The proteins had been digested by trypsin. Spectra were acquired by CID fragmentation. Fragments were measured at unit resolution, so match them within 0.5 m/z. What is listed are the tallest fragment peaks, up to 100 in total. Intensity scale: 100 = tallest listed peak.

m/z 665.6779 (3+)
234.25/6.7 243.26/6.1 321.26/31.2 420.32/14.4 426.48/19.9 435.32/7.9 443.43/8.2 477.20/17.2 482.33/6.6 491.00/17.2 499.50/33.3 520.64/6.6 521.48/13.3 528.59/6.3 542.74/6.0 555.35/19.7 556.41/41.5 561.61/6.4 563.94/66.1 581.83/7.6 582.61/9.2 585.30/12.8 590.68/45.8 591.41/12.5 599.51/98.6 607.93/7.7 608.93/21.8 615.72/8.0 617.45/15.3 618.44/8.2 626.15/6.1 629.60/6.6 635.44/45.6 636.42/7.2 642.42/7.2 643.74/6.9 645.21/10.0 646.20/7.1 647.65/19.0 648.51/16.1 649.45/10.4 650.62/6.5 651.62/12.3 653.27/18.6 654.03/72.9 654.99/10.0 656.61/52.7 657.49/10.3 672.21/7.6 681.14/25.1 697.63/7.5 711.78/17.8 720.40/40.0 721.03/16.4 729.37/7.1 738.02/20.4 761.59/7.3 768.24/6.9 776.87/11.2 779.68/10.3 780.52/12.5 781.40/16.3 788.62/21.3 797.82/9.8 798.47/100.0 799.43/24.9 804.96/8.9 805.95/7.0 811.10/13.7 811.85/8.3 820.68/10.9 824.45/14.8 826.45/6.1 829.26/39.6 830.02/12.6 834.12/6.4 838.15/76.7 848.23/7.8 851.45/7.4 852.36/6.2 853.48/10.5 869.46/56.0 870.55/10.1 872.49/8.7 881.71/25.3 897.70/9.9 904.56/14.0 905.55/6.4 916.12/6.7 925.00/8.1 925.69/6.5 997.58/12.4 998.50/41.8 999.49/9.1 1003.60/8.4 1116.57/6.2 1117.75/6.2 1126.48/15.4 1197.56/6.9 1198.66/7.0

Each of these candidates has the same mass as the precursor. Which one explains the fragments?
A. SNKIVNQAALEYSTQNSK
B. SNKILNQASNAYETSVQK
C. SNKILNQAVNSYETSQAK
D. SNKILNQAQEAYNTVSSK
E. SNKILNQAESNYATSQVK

D fits best.

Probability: 99%
Fragment assignments:
- y7 or b7, 798.47
- y11(2+) or b11(2+), 599.51
- b15(2+), 838.15
- y10(2+) or b10(2+), 563.94
- y8, 869.46
- y6, 635.44
- y9, 998.50
- b5, 556.41
- y13(2+), 720.40
- b9(2+), 499.50
- y3, 321.26
- b16(2+), 881.71
- b12(2+), 681.14
- b14(2+), 788.62
- b13(2+), 738.02
- y7-NH3 or b7-NH3, 781.40
- y10 or b10, 1126.48
- y4, 420.32
- y5, 521.48
- b7-H2O or y7-H2O, 780.52
- b9, 997.58
- y14(2+), 776.87
- y8+i, 870.55
- y16(2+), 897.70
- y9+i, 999.49
- b16-H2O(2+), 872.49
- b4, 443.43
- b17(2+), 925.00
- y6+i, 636.42
- a6, 642.42
- b17-H2O(2+), 916.12
- y2, 234.25